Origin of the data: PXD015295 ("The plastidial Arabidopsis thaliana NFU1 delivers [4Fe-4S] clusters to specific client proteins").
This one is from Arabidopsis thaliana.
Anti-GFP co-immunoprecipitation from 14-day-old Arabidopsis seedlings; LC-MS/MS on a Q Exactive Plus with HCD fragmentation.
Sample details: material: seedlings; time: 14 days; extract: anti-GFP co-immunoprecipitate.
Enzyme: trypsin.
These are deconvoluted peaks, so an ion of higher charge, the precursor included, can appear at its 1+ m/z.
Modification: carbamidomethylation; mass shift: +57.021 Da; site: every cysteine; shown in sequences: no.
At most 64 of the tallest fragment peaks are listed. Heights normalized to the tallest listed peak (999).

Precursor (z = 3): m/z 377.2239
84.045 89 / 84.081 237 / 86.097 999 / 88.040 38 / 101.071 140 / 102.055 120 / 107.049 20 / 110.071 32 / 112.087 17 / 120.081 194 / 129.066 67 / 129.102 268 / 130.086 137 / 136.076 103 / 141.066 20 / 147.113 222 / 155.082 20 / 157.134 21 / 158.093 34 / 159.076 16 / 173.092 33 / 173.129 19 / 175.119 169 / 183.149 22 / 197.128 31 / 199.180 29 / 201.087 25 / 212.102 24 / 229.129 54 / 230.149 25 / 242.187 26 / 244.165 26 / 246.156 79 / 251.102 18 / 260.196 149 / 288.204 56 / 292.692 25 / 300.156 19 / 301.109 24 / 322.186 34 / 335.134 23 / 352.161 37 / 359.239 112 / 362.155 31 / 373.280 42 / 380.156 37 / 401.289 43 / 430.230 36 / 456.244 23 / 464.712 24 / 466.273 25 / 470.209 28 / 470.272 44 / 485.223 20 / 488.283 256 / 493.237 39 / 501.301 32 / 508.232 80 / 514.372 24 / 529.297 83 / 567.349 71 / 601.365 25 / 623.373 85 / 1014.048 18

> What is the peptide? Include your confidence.
TKAEVIEIAR [confident, 99%]

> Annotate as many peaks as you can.
86.097 [L/I immonium], 488.283 [y4+], 84.081 [K-NH3 immonium], 175.119 [y1+], 102.055 [E immonium], 359.239 [y3+], 84.045 [E-H2O immonium], 529.297 [b5+], 246.156 [y2+], 229.129 [y2-NH3+], 470.272 [y4-H2O+], 430.230 [b4+], 158.093 [y1-NH3+], 501.301 [a5+], 230.149 [b2+], 601.365 [y5+], 300.156 [internal-AEV], 112.087 [R-NH3 immonium]

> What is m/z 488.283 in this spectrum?
The peak at m/z 488.283 comes from y4+, that is, the last 4 residues (EIAR), charge 1+.

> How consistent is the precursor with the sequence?
The m/z should be 377.2240 in theory, so the error is -0.4 ppm.